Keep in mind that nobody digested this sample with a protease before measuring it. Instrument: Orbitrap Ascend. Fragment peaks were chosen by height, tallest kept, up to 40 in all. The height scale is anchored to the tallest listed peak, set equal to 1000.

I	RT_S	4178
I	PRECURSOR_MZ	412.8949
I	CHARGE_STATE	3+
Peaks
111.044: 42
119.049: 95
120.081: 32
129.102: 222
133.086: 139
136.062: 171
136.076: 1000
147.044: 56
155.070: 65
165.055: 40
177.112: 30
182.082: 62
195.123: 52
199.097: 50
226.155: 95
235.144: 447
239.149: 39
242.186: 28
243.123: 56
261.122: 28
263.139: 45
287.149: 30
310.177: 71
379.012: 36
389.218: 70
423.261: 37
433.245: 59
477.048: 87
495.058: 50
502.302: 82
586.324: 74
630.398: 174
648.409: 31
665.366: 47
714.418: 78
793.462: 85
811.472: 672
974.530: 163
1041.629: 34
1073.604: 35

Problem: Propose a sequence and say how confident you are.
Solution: YVYPKYLKY
Estimated confidence: 0.99
Competing matches: none

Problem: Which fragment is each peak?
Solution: 182.08 is y1, 310.18 is y2, 423.26 is y3, 586.32 is y4, 714.42 is y5, 811.47 is y6, 974.53 is y7, 1073.60 is y8, 263.14 is b2, 235.14 is a2, 226.16 is PK internal, 242.19 is LK internal, 261.12 is YP internal, 389.22 is YPK internal, 502.30 is PKYL internal, 630.40 is PKYLK internal, 136.08 is imm. Y